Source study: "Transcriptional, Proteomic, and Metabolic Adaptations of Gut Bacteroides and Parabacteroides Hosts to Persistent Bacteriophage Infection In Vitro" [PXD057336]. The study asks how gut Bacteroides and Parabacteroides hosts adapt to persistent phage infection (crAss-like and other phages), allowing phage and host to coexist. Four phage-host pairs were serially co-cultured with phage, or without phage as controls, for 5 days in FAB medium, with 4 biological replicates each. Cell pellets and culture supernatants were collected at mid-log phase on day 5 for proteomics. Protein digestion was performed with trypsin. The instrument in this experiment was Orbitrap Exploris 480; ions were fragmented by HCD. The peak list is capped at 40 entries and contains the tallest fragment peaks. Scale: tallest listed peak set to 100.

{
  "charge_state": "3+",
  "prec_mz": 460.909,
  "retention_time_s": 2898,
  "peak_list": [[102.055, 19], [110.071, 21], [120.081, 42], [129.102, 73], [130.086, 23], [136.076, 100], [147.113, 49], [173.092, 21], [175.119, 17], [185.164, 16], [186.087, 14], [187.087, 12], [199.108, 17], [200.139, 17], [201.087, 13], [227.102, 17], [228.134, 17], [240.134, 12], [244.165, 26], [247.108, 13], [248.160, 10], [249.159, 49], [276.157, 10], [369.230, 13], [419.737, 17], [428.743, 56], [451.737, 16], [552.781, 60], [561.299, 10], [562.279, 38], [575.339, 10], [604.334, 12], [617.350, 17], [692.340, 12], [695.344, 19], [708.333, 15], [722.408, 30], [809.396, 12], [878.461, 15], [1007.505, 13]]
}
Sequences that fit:
- IYPEEFEKTPK (prob. 0.90)
Molecular formula: C65H97N13O20 | Calculated monoisotopic mass: 1379.6973 Da | Explained intensity: 48% | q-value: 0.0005 | Observed mass: 1379.705 Da
Fragment assignments:
136.076: imm. Y
129.102: y1-H2O
552.781: y9 2+
249.159: a2
147.113: y1
120.081: imm. F
244.165: y2
130.086: y1-NH3
102.055: imm. E
878.461: y7
1007.505: y8